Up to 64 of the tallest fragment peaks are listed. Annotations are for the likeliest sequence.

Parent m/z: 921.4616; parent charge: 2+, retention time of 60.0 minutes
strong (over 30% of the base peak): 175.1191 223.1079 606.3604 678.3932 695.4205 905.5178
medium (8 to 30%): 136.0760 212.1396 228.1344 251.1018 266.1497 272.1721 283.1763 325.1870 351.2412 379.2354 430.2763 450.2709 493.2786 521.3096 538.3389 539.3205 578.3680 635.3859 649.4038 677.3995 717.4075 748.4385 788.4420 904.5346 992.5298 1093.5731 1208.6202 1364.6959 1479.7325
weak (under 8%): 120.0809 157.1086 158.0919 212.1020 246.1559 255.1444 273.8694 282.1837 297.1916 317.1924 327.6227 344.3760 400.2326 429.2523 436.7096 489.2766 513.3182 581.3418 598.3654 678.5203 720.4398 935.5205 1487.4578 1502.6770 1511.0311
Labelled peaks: 175.1191 y1, 272.1721 y2, 400.2326 y3, 513.3182 y4, 717.4075 y6, 788.4420 y7, 935.5205 y8, 992.5298 y9, 1093.5731 y10, 1208.6202 y11, 1364.6959 y13, 251.1018 b2, 157.1086 y1-18, 158.0919 y1-17, 255.1444 y2-17, 223.1079 a2, 120.0809 imm(F), 136.0760 imm(Y)
Interpretation: SYINGVDTGFAGFLQPR (prob. 99%)
Modifications: none
Theoretical neutral mass: 1840.9108 Da
Mass error: -1.2 ppm
Backbone bonds with an ion: 12 of 16
Observed mass: 1840.909 Da

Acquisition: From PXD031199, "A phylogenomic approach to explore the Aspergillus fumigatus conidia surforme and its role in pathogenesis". Trypsin shaving of 1e9 conidia for 5 min at 37 C, filtered, acidified, dried; nanoLC (C18, 90 min gradient) on Q Exactive HF, Top15 DDA, positive mode. enzyme=trypsin. MS used: Q Exactive HF.